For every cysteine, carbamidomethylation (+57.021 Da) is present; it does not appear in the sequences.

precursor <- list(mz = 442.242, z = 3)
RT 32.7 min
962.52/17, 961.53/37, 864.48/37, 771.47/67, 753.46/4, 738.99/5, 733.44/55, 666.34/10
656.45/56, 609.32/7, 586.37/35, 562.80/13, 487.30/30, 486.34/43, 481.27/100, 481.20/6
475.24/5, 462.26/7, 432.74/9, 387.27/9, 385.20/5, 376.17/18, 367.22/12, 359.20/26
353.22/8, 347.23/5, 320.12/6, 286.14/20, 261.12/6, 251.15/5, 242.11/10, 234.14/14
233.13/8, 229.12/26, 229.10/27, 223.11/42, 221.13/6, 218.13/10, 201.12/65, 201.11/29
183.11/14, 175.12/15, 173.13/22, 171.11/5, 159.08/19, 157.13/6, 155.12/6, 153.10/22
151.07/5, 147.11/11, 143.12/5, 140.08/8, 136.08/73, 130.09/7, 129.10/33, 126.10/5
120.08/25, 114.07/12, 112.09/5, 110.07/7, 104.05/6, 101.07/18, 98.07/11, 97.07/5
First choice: LSYPMFVKPSR
P(correct): 99%
Alternative assignments: nothing close
Mods: none; Monoisotopic mass: 1323.7009 Da; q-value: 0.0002
Peak labels: 481.27 y8²⁺ | 136.08 imm Y | 201.12 b2 | 733.44 y6 | 961.53 y8 | 864.48 y7 | 586.37 y5 | 487.30 y4 | 201.11 int(PM-CO) | 229.10 int(PM) | 359.20 y3 | 120.08 imm F | 173.13 a2 | 376.17 int(PMF) | 175.12 y1 | 183.11 b2-H2O | 562.80 y9²⁺ | 367.22 y6²⁺ | 432.74 y7²⁺ | 233.13 int(YP-CO) | 104.05 imm M | 261.12 int(YP) | 112.09 imm R-NH3 | 475.24 int(PMFV)

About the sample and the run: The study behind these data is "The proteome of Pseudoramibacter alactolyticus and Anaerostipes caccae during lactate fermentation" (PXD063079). Species listed for the study: Anaerostipes caccae and Pseudoramibacter alactolyticus. Sample conditions: material: cells; time: mid-exponential phase. The sample was digested using trypsin. The instrument was Q Exactive, and the fragmentation method was HCD.